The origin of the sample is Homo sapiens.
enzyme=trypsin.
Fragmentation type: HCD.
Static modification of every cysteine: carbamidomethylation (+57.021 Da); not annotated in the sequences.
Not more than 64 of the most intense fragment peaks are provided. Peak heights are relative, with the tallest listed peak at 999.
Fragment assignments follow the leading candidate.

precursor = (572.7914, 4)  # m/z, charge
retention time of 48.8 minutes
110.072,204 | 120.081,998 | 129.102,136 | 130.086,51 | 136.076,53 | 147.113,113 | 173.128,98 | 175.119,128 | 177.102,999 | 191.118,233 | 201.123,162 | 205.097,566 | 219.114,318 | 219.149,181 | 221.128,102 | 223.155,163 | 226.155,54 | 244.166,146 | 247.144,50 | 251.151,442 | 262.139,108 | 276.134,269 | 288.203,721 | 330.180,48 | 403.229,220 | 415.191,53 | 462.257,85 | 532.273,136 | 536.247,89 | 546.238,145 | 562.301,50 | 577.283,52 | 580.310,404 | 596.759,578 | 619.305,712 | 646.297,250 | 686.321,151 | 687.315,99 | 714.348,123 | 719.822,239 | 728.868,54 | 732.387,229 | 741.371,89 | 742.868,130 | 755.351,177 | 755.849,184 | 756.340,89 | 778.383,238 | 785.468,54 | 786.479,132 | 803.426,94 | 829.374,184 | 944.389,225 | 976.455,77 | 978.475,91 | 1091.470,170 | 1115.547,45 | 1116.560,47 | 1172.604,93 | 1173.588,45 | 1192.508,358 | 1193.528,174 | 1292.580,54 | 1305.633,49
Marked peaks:
175.119: y1 +R
288.203: y2 +L
403.229: y3 +D
532.273: y4 +E
619.305: y5 +S
732.387: y6 +L
803.426: y7 +A
1173.588: y10 +PCL
251.151: b2 +HL
580.310: b5 +TLD
1115.547: b10
562.301: b5-18
330.180: b6-18(2+)
223.155: a2
536.247: internal PETAH
110.072: immonium H
1116.560: b10 M+1
Peptide matches:
  HLTLDPETAHPCLALSEDLR [firm, 99%]
PTMs: only the fixed ones; Elemental formula: C98H158N28O33S; Precursor mass error: +4.3 ppm; Bonds covered: 10 of 19; Source protein: Probable E3 ubiquitin-protein ligase TRIML2 (TRIML2, Q8N7C3); Location: 250-269; Measured neutral mass: 2287.136 Da; Order taken from the database: H1-L2, T3-D5, P6-H10, P11-L13